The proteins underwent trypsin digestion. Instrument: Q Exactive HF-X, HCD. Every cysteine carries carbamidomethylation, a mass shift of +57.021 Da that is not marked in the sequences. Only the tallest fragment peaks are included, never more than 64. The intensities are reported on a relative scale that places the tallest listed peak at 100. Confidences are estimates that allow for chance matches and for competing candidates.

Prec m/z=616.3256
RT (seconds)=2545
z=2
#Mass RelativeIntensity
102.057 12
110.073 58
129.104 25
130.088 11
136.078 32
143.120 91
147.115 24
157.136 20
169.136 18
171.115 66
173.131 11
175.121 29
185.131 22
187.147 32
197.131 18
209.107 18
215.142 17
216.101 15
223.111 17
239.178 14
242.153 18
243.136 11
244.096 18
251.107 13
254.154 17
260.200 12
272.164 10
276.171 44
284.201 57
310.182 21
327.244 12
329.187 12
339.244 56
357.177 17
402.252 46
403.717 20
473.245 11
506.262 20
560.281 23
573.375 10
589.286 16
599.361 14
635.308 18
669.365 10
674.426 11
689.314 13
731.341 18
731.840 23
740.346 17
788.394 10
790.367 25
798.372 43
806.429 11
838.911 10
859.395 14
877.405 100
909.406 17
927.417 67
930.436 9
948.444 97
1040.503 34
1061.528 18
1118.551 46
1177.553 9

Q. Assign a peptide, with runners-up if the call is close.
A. LGLASTESYYK
Estimated confidence: confident
Runners-up: none close

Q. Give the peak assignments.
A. immonium E (102.057); y1-H2O (129.104); y1-NH3 (130.088); immonium Y (136.078); a2 (143.120); y1 (147.115); b2 (171.115); internal GLA (242.153); internal LAS-H2O (254.154); internal LAS (272.164); b3 (284.201); y2 (310.182); internal GLAS (329.187); y3 (473.245); y4 (560.281); y6 (790.367); y7-H2O (859.395); y7 (877.405); y8-H2O (930.436); y8 (948.444); y9 (1061.528); y10 (1118.551)